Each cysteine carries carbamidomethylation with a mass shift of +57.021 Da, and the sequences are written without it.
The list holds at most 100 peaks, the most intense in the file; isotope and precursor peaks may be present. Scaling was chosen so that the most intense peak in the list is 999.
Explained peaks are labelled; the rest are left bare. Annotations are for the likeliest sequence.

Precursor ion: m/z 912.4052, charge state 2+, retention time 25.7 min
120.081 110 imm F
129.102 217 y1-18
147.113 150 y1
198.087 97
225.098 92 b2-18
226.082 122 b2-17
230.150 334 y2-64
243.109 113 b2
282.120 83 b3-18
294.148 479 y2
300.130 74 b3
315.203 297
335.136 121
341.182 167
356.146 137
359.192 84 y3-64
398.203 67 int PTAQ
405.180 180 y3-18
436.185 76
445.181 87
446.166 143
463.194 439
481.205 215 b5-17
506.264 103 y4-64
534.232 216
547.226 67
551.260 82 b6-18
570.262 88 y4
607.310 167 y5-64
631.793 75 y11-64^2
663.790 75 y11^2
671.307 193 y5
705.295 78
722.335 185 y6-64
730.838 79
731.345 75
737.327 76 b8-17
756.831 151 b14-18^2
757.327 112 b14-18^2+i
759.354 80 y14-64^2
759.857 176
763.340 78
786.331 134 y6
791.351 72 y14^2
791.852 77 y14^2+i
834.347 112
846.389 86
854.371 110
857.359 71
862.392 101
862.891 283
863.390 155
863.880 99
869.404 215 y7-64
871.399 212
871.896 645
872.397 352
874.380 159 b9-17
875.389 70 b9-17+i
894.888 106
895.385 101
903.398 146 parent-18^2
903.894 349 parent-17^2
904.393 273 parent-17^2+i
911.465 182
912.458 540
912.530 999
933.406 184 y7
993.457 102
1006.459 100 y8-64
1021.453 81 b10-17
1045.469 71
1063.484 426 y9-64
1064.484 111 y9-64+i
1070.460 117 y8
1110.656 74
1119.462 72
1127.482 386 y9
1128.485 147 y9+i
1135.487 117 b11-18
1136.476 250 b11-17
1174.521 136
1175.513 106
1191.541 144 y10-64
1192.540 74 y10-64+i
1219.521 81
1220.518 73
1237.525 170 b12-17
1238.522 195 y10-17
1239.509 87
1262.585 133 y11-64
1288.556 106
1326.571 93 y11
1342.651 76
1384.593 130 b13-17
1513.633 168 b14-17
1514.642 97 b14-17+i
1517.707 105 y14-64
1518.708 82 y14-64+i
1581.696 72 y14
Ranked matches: {"QNGPTAQGHFDTFEM(+15.99)K": "99%"}
Elemental formula: C78H114N22O27S | Calculated monoisotopic mass: 1822.7944 Da | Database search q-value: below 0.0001 | Order not fixed by the main ion series: Q1-N2, P4-T5, A6-Q7, F13-E14

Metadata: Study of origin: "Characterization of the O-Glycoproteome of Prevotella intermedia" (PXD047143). The sample originates from Prevotella intermedia ATCC 25611 = DSM 20706. Experimental condition: strain: ATCC 25611. The digesting enzyme was trypsin. MS used: Orbitrap Fusion Lumos.